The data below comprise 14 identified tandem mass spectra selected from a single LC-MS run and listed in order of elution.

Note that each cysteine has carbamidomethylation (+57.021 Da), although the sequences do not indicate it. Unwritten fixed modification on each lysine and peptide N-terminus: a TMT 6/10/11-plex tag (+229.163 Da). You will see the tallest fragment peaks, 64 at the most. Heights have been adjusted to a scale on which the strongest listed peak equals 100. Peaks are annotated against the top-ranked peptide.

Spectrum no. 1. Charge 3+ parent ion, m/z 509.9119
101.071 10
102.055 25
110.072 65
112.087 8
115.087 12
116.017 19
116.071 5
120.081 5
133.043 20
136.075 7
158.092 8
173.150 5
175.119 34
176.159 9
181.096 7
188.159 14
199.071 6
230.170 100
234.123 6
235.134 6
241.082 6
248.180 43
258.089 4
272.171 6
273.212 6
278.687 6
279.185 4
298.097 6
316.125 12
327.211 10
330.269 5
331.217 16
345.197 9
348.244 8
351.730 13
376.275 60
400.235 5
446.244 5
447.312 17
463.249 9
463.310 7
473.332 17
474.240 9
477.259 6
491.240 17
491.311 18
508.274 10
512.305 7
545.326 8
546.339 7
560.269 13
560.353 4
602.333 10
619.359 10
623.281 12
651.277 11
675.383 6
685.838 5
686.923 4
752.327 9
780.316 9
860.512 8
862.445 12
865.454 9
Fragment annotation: cleaved tag = 230.170, y(1) = 376.275, immonium E = 102.055, immonium C(cam) = 133.043, b(2) = 491.240, b(1) = 331.217, a(3) = 623.281, b(3) = 651.277, y(3)-NH3 = 602.333, y(3) = 619.359, immonium Q = 101.071, a(2) = 463.249, a(4) = 752.327, b(4) = 780.316
Top candidate: TCCEEQDK (near certain, 99%)
Chemical formula: C55[13C]8H104N14[15N]2O23S2 | Taxon: Canis lupus | Precursor neutral mass: 1526.714 Da

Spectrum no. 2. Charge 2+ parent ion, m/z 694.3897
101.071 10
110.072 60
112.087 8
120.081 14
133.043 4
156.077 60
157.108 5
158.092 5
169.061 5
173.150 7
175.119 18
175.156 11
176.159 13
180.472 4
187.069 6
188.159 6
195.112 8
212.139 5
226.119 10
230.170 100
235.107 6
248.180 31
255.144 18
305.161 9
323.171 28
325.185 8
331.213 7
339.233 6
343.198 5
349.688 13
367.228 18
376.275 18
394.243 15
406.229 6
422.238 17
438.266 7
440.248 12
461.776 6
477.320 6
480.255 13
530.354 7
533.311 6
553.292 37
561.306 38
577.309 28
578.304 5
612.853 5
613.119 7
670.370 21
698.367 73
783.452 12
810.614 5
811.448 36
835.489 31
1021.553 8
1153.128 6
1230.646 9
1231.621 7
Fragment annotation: cleaved tag = 230.170, immonium H = 110.072, b(3) = 553.292, y(5) = 835.489, y(1) = 376.275, b(1) = 367.228, immonium F = 120.081, y(7) = 1021.553, b(2) = 438.266, a(1) = 339.233, y(2) = 477.320
Top candidate: HADPNFTK (very likely, 95%)
Chemical formula: C57[13C]8H100N14[15N]2O17 | Precursor neutral mass: 1386.765 Da

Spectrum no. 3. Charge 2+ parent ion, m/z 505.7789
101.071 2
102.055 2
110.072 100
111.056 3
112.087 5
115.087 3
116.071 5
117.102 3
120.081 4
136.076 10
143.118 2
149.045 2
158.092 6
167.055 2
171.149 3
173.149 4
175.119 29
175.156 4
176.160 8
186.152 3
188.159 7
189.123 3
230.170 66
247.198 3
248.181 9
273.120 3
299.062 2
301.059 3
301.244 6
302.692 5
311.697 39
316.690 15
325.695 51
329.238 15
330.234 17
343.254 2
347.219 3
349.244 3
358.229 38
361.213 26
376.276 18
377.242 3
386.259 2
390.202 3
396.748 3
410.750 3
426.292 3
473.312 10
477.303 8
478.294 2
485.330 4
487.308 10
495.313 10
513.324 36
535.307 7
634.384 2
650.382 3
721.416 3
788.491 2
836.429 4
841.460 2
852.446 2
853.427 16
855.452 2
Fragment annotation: cleaved tag = 230.170, y(1) = 175.119, b(3) = 535.307, y(1)-NH3 = 158.092, immonium R-NH3 = 112.087, b(6) = 836.429, immonium F = 120.081, b(5) = 721.416, b(1) = 377.242, a(1) = 349.244, y(2)-NH3 = 273.120, b(4) = 634.384, b(2) = 478.294
Top candidate: FTGVSDR (very likely, 90%)
Chemical formula: C41[13C]4H72N11[15N]O14 | Precursor neutral mass: 1009.543 Da

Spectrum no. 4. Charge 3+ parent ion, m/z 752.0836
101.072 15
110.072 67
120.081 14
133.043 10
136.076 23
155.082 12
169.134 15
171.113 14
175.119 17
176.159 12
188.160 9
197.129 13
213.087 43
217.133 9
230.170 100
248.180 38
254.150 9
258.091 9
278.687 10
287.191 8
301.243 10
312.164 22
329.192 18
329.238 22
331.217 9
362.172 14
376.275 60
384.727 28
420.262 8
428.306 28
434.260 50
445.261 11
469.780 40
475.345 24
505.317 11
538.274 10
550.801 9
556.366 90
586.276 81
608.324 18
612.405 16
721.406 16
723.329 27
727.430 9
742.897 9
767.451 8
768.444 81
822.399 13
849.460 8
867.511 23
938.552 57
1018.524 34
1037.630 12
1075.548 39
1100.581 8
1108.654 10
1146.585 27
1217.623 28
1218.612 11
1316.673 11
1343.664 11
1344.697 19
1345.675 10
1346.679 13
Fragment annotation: cleaved tag = 230.170, b(3) = 556.366, y(5) = 586.276, b(5) = 768.444, immonium H = 110.072, b(7) = 938.552, int. PD = 213.087, y(10) = 1075.548, y(9) = 1018.524, b(2) = 428.306, y(12) = 1217.623, y(6) = 723.329, y(11) = 1146.585, b(6) = 867.511, y(3)-NH3 = 312.164, b(1) = 329.238, y(3) = 329.192, y(1) = 175.119, immonium Q = 101.072, int. PV-CO = 169.134, y(6)^2+ = 362.172, int. VA = 171.113, int. PV = 197.129, y(7) = 822.399, int. GP = 155.082, b(8) = 1037.630, y(13) = 1316.673, immonium C(cam) = 133.043, y(10)^2+ = 538.274, a(1) = 301.243, b(9) = 1108.654, int. PC = 258.091, int. GPV = 254.150
Top candidate: VVQPDVAVAAGPVVHPCPGR (near certain, 99%)
Chemical formula: C97[13C]4H165N28[15N]O27S | Taxon: Canis lupus | Precursor neutral mass: 2253.229 Da

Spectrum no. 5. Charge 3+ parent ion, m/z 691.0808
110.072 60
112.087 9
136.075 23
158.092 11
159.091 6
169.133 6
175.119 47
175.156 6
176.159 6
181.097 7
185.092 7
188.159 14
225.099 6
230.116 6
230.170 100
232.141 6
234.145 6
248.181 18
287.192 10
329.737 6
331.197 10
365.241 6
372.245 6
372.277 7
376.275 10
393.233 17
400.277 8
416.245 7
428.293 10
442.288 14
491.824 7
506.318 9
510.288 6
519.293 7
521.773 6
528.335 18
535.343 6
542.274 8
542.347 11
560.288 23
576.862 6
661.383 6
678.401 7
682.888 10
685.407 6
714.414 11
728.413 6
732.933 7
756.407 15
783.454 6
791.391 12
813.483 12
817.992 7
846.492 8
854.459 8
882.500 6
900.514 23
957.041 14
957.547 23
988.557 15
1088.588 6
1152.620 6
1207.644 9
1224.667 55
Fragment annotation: cleaved tag = 230.170, y(1) = 175.119, immonium Y = 136.075, b(1) = 393.233, y(9) = 988.557, y(1)-NH3 = 158.092, immonium R-NH3 = 112.087, b(2) = 506.318, b(9)^2+ = 732.933, b(11)^2+ = 817.992, y(12)^2+ = 783.454, a(1) = 365.241
Top candidate: YIYGKPVQGVAYVR (very likely, 90%)
Chemical formula: C93[13C]8H157N21[15N]2O23 | Precursor neutral mass: 2070.221 Da

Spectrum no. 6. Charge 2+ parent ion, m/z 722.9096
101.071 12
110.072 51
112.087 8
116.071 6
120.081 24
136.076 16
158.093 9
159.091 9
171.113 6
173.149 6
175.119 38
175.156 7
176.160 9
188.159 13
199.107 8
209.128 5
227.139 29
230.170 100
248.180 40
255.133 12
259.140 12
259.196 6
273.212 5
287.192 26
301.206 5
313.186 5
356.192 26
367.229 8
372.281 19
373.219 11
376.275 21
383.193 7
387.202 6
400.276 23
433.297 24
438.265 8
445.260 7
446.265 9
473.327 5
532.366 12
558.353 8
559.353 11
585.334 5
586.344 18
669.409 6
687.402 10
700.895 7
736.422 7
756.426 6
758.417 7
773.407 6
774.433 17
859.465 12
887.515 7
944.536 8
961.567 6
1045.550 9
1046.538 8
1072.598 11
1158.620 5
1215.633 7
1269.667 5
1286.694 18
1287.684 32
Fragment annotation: cleaved tag = 230.170, y(1) = 175.119, y(3)-NH3 = 356.192, b(1) = 287.192, b(2) = 400.276, a(2) = 372.281, b(5) = 774.433, y(8) = 859.465, immonium Q = 101.071, y(2)-NH3 = 259.140, y(3) = 373.219, b(8) = 1072.598, b(4) = 687.402, y(9) = 1045.550, immonium W = 159.091, y(1)-NH3 = 158.093, immonium R-NH3 = 112.087, a(3) = 558.353, b(7) = 944.536, y(7) = 758.417, b(6) = 887.515, a(1) = 259.196, b(5)-H2O = 756.426, y(10) = 1158.620
Top candidate: GLWTSLGQPTR (near certain, 99%)
Chemical formula: C62[13C]4H106N17[15N]O18 | Precursor neutral mass: 1443.805 Da

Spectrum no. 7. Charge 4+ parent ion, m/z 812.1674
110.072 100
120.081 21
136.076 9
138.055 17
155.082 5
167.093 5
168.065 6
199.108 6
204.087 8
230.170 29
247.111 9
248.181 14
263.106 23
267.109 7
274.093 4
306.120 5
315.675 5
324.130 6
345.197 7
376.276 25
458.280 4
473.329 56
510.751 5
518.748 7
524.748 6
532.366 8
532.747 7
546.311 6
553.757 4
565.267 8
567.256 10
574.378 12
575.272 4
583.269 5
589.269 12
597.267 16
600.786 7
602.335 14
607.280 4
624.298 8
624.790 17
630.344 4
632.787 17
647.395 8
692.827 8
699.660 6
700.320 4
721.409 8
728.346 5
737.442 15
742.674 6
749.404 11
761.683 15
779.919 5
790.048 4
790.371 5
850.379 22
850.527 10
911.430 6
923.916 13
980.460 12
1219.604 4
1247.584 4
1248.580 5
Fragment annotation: immonium H = 110.072, y(2) = 473.329, cleaved tag = 230.170, y(1) = 376.276, b(12)^2+ = 850.379, immonium F = 120.081, b(17)^3+ = 761.683, y(4) = 737.442, b(13)^2+ = 923.916, y(3) = 574.378, b(14)^2+ = 980.460, y(5) = 850.527, b(12)^3+ = 567.256, immonium Y = 136.076, b(8)^2+ = 624.298, b(9)^2+ = 692.827, int. HE = 267.109, b(15)^3+ = 699.660, int. TP = 199.108, b(16)^3+ = 742.674, int. HEG = 324.130, b(3)^2+ = 315.675, int. HEG-H2O = 306.120, b(8) isotope = 1248.580, b(10)^2+ = 728.346, b(3) = 630.344, b(8) = 1247.584
Top candidate: REDSEQCIHAEDFIHEGIIYTPK (near certain, 99%)
Chemical formula: C137[13C]8H223N35[15N]2O45S | Precursor neutral mass: 3244.640 Da

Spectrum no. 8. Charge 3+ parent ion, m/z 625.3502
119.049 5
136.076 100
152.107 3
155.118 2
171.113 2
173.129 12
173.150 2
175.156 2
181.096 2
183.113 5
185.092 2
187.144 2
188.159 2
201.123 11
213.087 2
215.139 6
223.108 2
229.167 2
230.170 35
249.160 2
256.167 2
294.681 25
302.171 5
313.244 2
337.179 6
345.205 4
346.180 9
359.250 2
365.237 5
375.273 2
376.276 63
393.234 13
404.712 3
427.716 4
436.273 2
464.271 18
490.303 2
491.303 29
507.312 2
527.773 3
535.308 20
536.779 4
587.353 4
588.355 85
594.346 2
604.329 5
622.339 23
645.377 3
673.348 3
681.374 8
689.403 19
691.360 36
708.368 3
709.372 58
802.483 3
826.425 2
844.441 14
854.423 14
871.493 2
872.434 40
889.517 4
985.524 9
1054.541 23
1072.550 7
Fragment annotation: immonium Y = 136.076, y(3) = 588.355, y(1) = 376.276, b(5) = 709.372, b(6) = 872.434, b(5)-H2O = 691.360, cleaved tag = 230.170, y(2) = 491.303, y(3)^2+ = 294.681, b(4) = 622.339, b(8)-H2O = 1054.541, b(3) = 535.308, y(4) = 689.403, b(2) = 464.271, a(6) = 844.441, b(6)-H2O = 854.423, b(1) = 393.234, int. LS-CO = 173.129, int. LS = 201.123, b(7) = 985.524, a(5) = 681.374, b(8) = 1072.550, int. LT = 215.139, b(4)-H2O = 604.329, a(1) = 365.237, int. LS-H2O = 183.113, int. SLT = 302.171, y(6) = 889.517, y(4)^2+ = 345.205, y(5) = 802.483, int. PD = 213.087, int. PD-CO = 185.092, a(2) = 436.273, a(4) = 594.346, a(3) = 507.312, y(1)-NH3 = 359.250, int. LT-CO = 187.144
Top candidate: YAASSYLSLTPDK (near certain, 99%)
Chemical formula: C80[13C]8H138N16[15N]2O26 | Precursor neutral mass: 1873.029 Da

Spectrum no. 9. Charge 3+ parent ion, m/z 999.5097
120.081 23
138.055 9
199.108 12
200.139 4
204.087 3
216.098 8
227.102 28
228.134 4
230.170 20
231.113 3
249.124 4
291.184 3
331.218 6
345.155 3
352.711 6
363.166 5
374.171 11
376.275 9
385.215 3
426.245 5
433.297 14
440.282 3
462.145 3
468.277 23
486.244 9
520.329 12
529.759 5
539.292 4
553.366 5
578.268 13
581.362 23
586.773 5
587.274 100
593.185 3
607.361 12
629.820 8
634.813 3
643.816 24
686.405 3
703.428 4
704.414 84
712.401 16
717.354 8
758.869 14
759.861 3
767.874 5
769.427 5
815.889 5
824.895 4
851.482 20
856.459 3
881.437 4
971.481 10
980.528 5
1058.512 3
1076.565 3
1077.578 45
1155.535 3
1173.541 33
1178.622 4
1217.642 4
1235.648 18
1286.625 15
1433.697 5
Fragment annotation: b(9)^2+ = 587.274, y(5) = 704.414, y(8) = 1077.578, b(9) = 1173.541, int. PE = 227.102, b(10)^2+ = 643.816, immonium F = 120.081, b(2) = 468.277, b(3) = 581.362, cleaved tag = 230.170, y(6) = 851.482, y(10) = 1235.648, b(4) = 712.401, b(10) = 1286.625, y(2) = 433.297, b(12)-H2O^2+ = 758.869, b(9)-H2O^2+ = 578.268, y(3) = 520.329, y(4) = 607.361, int. TP = 199.108, int. PEF = 374.171, b(7) = 971.481, y(1) = 376.275, b(7)^2+ = 486.244, int. TN = 216.098, b(11)^2+ = 717.354, y(5)^2+ = 352.711, b(1) = 331.218, b(12)^2+ = 767.874, a(3) = 553.366, b(11) = 1433.697, b(13)-H2O^2+ = 815.889, int. FTN = 363.166, y(6)^2+ = 426.245, b(5) = 769.427, y(7) = 980.528, b(8)^2+ = 529.759, int. NI-CO = 200.139, int. FT = 249.124, b(14)^2+ = 881.437, y(8)^2+ = 539.292, y(10)-H2O = 1217.642, b(13)^2+ = 824.895, y(9) = 1178.622, int. NI = 228.134, b(3)^2+ = 291.184, int. FT-H2O = 231.113, y(5)-H2O = 686.405, int. FTN-H2O = 345.155, b(9)-H2O = 1155.535, b(6) = 856.459, b(10)-H2O^2+ = 634.813, b(5)^2+ = 385.215, b(8) = 1058.512, a(2) = 440.282
Top candidate: THIMGSDSDIFTNIGTPEFPSSGK (near certain, 99%)
Chemical formula: C126[13C]8H208N30[15N]2O43S | Precursor neutral mass: 2995.507 Da

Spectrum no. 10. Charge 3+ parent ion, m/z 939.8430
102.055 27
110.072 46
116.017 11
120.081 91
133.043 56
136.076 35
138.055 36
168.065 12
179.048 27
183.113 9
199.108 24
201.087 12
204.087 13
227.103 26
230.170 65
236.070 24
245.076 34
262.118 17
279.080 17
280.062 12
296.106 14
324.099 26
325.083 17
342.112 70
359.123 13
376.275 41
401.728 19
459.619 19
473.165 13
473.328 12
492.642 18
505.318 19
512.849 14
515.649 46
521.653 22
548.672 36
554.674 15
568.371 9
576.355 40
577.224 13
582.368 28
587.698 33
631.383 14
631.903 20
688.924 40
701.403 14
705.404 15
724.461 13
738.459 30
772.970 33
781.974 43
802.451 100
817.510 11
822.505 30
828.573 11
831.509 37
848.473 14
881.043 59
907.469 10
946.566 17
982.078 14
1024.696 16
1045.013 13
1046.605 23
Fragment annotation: y(2) = 342.112, cleaved tag = 230.170, b(13)^2+ = 881.043, immonium C(cam) = 133.043, immonium H = 110.072, b(11)^2+ = 781.974, b(9)^2+ = 688.924, b(12)^2+ = 831.509, immonium Y = 136.076, b(11)-H2O^2+ = 772.970, b(12)-H2O^2+ = 822.505, b(10)^2+ = 738.459, b(7)^2+ = 582.368, immonium E = 102.055, y(2)-H2O = 324.099, b(16)^2+ = 1046.605, b(8)^2+ = 631.903, b(14)^2+ = 946.566, b(15)^2+ = 982.078, b(4) = 828.573
Top candidate: LAGKPTHVNVSVVMAEVDGICY (near certain, 99%)
Chemical formula: C119[13C]8H207N29[15N]2O36S2 | Precursor neutral mass: 2816.507 Da

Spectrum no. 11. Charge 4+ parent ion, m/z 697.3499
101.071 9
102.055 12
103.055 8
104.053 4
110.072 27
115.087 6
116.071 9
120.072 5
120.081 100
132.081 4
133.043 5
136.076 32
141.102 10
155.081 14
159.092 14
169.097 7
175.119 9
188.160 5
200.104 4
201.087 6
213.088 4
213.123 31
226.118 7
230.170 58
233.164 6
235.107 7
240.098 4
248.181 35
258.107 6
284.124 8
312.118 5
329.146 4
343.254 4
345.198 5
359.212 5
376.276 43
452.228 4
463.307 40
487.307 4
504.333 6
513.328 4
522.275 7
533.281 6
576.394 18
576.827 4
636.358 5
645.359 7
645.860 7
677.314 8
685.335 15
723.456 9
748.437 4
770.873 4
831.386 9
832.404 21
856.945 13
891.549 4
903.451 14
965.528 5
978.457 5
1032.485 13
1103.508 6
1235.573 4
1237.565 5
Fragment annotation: immonium F = 120.081, cleaved tag = 230.170, y(1) = 376.276, y(2) = 463.307, immonium Y = 136.076, b(4) = 832.404, y(3) = 576.394, b(3) = 685.335, b(5) = 903.451, b(6) = 1032.485, immonium E = 102.055, int. PA-CO = 141.102, y(4) = 723.456, immonium Q = 101.071, int. DPA = 284.124, int. PA = 169.097, b(2) = 522.275, int. FS = 235.107, int. AE = 201.087, int. QE = 258.107, b(1) = 359.212, int. QE-H2O = 240.098, int. DP = 213.088, int. AQ = 200.104, int. EAQ = 329.146, y(6) = 891.549
Top candidate: EYYFAEAQEADFSDPAFISK (near certain, 99%)
Chemical formula: C124[13C]8H186N24[15N]2O40 | Taxon: Canis lupus | Precursor neutral mass: 2785.370 Da

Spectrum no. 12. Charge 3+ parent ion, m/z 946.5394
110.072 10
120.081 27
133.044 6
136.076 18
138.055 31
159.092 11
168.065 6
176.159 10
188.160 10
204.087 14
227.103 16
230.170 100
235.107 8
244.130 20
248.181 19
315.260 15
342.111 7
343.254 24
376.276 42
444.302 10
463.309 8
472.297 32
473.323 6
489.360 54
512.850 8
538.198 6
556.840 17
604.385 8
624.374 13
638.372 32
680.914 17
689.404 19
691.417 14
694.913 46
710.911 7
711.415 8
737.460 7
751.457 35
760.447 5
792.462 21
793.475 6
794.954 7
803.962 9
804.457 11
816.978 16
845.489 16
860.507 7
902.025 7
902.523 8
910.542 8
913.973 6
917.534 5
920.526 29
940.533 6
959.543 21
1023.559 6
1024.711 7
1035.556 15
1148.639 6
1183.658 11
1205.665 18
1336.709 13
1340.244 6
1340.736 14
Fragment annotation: cleaved tag = 230.170, y(2) = 489.360, b(8)^2+ = 694.913, y(1) = 376.276, b(9)^2+ = 751.457, b(7)^2+ = 638.372, b(2) = 472.297, y(7) = 920.526, b(1) = 343.254, y(5) = 792.462, b(13)^2+ = 959.543, immonium Y = 136.076, y(10) = 1205.665, b(6)^2+ = 556.840, int. EP = 227.103, b(11)^2+ = 845.489, b(10)^2+ = 816.978, y(8) = 1035.556, a(1) = 315.260, y(4) = 691.417, y(11) = 1336.709, y(18)^2+ = 1183.658, a(2) = 444.302, y(3) = 604.385, y(7)-H2O = 902.523, b(12)^2+ = 902.025, prec-H2O^3+ = 940.533, y(9) = 1148.639, int. PGKEYL = 917.534
Top candidate: LEPGKEYLIMGLDGATSDLK (near certain, 99%)
Chemical formula: C119[13C]12H216N25[15N]3O38S | Precursor neutral mass: 2836.596 Da

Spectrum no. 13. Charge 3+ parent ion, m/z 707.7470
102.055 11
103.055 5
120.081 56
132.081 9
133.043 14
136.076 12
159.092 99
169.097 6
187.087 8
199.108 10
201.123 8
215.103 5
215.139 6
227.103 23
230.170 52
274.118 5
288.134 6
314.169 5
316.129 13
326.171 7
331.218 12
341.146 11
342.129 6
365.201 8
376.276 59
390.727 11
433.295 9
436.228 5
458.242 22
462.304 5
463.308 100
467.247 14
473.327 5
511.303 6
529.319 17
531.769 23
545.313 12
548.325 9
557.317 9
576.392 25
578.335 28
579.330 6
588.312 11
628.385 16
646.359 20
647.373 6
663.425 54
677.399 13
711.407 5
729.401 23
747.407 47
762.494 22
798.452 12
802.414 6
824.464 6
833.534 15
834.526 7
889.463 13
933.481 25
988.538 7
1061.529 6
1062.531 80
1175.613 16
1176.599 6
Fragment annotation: y(2) = 463.308, immonium W = 159.092, b(7) = 1062.531, y(1) = 376.276, y(4) = 663.425, cleaved tag = 230.170, b(5) = 747.407, y(3) = 576.392, b(6) = 933.481, b(5)-H2O = 729.401, y(5) = 762.494, b(4) = 646.359, b(8) = 1175.613, y(6) = 833.534, int. WE = 316.129, b(3) = 545.313, immonium E = 102.055, int. SI = 201.123, int. TW = 288.134, int. IT = 215.139
Top candidate: DSITTWEILAVSLSK (near certain, 99%)
Chemical formula: C91[13C]8H163N19[15N]2O29 | Taxon: Canis lupus | Precursor neutral mass: 2120.219 Da

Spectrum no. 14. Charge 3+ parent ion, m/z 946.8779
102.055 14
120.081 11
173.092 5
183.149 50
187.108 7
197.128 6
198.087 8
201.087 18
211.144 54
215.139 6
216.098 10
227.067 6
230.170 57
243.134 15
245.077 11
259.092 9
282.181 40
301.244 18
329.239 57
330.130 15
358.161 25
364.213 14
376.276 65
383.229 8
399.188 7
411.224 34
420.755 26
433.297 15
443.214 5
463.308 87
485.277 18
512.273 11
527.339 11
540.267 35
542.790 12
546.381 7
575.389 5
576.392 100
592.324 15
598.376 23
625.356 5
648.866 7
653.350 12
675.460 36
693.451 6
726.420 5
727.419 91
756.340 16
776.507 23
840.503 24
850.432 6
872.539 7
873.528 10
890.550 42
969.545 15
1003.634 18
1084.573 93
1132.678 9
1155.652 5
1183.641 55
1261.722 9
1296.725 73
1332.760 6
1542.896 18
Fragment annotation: y(3) = 576.392, b(8) = 1084.573, b(5) = 727.419, y(2) = 463.308, b(10) = 1296.725, y(1) = 376.276, cleaved tag = 230.170, b(1) = 329.239, b(9) = 1183.641, int. LP = 211.144, int. LP-CO = 183.149, y(6) = 890.550, int. PLA = 282.181, y(4) = 675.460, int. PLAEE = 540.267, int. PLAE = 411.224, int. LED = 358.161, b(6) = 840.503, y(5) = 776.507, b(4) = 598.376, int. AE = 201.087, a(1) = 301.244, y(12) = 1542.896, y(7) = 1003.634, int. AEE = 330.130, b(7) = 969.545, int. EL = 243.134, immonium E = 102.055, int. PLAEEI = 653.350, int. PTAEL = 512.273, int. ED = 245.077, b(3) = 527.339, int. NT = 216.098, y(6)-NH3 = 873.528, y(9) = 1261.722, y(8) = 1132.678, int. EE = 259.092, int. NT-H2O = 198.087, int. PTAE = 399.188, y(6)-H2O = 872.539, y(10) = 1332.760, int. ED-H2O = 227.067, int. EL-CO = 215.139, int. TA = 173.092, a(9) = 1155.652, int. AELE = 443.214
Top candidate: VPTAELEDVLPLAEEINTVLSK (near certain, 99%)
Chemical formula: C122[13C]8H218N26[15N]2O41 | Taxon: Canis lupus | Precursor neutral mass: 2837.612 Da

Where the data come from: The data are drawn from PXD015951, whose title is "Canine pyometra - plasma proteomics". Taxonomy: Canis lupus familiaris. Plasma proteome profiles of dogs with pyometra, a uterine inflammatory disease from secondary bacterial infection, were compared with clinically healthy dogs. Six healthy and six affected bitches were analysed with TMT sixplex labelling, with a pooled internal standard in each set. Sample conditions: material: blood plasma. Digestion: trypsin. Data acquired on Q Exactive Plus.